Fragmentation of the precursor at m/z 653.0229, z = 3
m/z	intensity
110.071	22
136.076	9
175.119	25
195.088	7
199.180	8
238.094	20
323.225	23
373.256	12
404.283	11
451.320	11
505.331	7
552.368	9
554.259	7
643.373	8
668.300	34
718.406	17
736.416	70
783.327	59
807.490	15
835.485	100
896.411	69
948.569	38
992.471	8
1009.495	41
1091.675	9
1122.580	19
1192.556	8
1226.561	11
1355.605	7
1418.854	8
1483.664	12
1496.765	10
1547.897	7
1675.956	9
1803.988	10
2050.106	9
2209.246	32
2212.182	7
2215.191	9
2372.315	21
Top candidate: [+304.2071]-VTSSGVLLLDNYTDR, probability 99%
Elemental formula: C79[13C]7H142N20[15N]2O29
Monoisotopic mass: 1956.0489 Da
Precursor error: -1.0 ppm
Intensity explained: 65%
Backbone bonds with an ion: 10 of 14
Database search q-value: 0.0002
Measured neutral mass: 1956.047 Da
Order not shown by the fragments: S3-G5, Y12-D14
Peak annotations: 835.485 b6, 736.416 b5, 896.411 y7, 783.327 y6, 1009.495 y8, 948.569 b7, 668.300 y5, 175.119 y1, 1122.580 y9, 718.406 b5-H2O, 807.490 a6, 404.283 b1, 136.076 immonium Y, 992.471 y8-NH3, 505.331 b2, 554.259 y4

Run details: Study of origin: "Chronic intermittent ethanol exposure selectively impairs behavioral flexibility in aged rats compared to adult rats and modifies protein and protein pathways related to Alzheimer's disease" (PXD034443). The biological source of the sample is Rattus norvegicus. The sample: material: hippocampus; time: aged (70 weeks old at start); tmt mix: ethanol gavage and water gavage rats; fraction: 4. The protease used was trypsin. Instrument | Q Exactive HF.